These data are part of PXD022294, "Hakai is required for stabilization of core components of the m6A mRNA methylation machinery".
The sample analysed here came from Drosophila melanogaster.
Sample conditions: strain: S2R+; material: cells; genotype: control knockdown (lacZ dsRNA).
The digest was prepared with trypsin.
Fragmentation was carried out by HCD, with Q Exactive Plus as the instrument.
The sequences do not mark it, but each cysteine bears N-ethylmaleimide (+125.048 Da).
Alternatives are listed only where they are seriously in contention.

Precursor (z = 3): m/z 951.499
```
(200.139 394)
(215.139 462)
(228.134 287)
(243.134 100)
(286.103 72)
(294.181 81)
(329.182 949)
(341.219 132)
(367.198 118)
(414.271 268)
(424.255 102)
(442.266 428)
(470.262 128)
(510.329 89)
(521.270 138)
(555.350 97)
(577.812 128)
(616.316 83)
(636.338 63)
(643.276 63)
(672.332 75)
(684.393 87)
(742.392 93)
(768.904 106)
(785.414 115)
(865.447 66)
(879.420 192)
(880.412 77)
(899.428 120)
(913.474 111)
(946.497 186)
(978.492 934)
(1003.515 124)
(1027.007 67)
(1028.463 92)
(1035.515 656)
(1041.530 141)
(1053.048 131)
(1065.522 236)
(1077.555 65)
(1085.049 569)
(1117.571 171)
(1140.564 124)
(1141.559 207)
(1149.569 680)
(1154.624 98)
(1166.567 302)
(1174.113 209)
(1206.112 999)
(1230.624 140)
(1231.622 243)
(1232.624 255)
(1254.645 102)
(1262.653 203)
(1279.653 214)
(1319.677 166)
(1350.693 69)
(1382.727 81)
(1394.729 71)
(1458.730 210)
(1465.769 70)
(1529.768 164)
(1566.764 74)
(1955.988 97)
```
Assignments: [(1206.112, "y21^2"), (329.182, "b3"), (978.492, "y17^2"), (1149.569, "y20^2"), (1035.515, "y18^2"), (1085.049, "y19^2"), (215.139, "b2"), (442.266, "b4"), (200.139, "int LN-28"), (228.134, "int LN"), (414.271, "a4"), (1458.730, "y12"), (1174.113, "y21-64^2"), (1141.559, "y9"), (1262.653, "y22^2"), (946.497, "y17-64^2"), (1117.571, "y20-64^2"), (1319.677, "y23^2"), (1529.768, "y13"), (341.219, "int LNI"), (1053.048, "y19-64^2"), (470.262, "int NILE"), (1140.564, "y20-18^2"), (1003.515, "y18-64^2"), (899.428, "y7"), (367.198, "y3"), (1254.645, "y10"), (424.255, "b4-18"), (243.134, "int LE"), (1955.988, "y17"), (555.350, "b5"), (1028.463, "y8"), (684.393, "b6"), (1394.729, "y12-64"), (1465.769, "y13-64"), (1027.007, "y18-17^2"), (865.447, "y15^2"), (1077.555, "y9-64"), (643.276, "y5")]
Sequence: TLNILEVNPESLAGFLLEKQM[+15.9949]EGYK, 99%
Calculated mass: 2851.4677 Da; Bond coverage: 16 of 24; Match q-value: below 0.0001; From protein: LP02352p (Dmel\CG18596, Q9VD22); Residues: 1037-1061; Species: Drosophila melanogaster; Neutral mass: 2851.475 Da; Order taken from the database: T1-L2, P9-E10, S11-L12, G14-F15, K19-Q20, M21-E22, G23-K25